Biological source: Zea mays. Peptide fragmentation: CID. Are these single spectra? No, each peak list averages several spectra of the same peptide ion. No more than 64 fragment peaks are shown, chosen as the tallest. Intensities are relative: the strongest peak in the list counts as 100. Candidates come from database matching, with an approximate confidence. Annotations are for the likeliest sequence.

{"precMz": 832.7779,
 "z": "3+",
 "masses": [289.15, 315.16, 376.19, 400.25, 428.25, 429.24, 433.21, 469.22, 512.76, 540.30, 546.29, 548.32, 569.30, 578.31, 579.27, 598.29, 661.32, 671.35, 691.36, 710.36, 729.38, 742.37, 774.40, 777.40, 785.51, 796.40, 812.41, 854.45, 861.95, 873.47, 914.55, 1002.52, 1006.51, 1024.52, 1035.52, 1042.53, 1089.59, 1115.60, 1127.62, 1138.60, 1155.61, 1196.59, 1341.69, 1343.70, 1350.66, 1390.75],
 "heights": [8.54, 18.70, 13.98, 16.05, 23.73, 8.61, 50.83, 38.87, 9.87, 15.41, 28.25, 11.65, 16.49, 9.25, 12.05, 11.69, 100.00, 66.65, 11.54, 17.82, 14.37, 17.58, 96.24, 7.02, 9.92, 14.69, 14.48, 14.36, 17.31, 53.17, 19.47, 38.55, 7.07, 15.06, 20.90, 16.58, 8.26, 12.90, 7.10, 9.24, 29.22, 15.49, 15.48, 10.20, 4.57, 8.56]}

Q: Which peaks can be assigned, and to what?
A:
y2 +NR: 289.15
y3 +S: 376.19
y4 +G: 433.21
y5 +L: 546.29
y6 +D: 661.32
y7 +L: 774.40
y8 +V: 873.47
y9 +E: 1002.52
y10 +L: 1115.60
y12 +PE: 1341.69
y12++: 671.35
b4: 315.16
b5 +I: 428.25
b9: 854.45
b11 +ST: 1042.53
b12 +L: 1155.61
b11-H2O: 1024.52
a5: 400.25
a12: 1127.62
internal-PELE: 469.22

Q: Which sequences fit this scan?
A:
#1 LSGGIPDTLSTLPELEVLDLGSNR | 99%

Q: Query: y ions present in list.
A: y2, y3, y4, y5, y6, y7, y8, y9, y10 and y12.

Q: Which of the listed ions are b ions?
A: b4, b5, b9, b11 and b12.

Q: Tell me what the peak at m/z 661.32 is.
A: m/z 661.32 is y6: the last 6 residues (DLGSNR), charge 1+.

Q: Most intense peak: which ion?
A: The peak at m/z 661.32 is y6: the last 6 residues (DLGSNR), charge 1+.